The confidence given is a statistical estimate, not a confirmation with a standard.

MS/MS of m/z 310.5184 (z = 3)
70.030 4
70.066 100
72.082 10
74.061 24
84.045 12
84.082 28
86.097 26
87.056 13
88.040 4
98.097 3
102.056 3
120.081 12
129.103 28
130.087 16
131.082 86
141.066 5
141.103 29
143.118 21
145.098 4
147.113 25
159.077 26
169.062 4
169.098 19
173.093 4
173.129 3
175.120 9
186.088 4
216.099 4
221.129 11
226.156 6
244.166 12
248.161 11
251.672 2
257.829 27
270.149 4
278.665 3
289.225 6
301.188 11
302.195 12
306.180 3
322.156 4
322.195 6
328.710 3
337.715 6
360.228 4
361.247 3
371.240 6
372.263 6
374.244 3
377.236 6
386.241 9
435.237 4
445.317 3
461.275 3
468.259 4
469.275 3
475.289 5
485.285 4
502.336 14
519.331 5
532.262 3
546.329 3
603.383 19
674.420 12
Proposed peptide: K[+14.0157]SAPATGGVK (prob. 35%)
Neutral mass: 928.533 Da
What each peak is:
70.066	imm. P
72.082	imm. V
74.061	y1++
84.082	imm. K-NH3
129.103	y1-H2O
130.087	y1-NH3
147.113	y1
216.099	internal-TGG
270.149	internal-PAT
301.188	b3
306.180	y7-H2O++
360.228	y4
461.275	y5
469.275	b5

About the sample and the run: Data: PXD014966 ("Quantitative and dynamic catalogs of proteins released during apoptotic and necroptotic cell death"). In terms of species, the sample is from Homo sapiens. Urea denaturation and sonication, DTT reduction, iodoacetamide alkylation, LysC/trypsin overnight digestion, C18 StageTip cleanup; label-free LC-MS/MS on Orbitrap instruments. Recorded for this sample: treatment: vehicle (DMSO); time: 7 h; method: label-free. Peptides were generated by digestion with trypsin. Fragmented using HCD.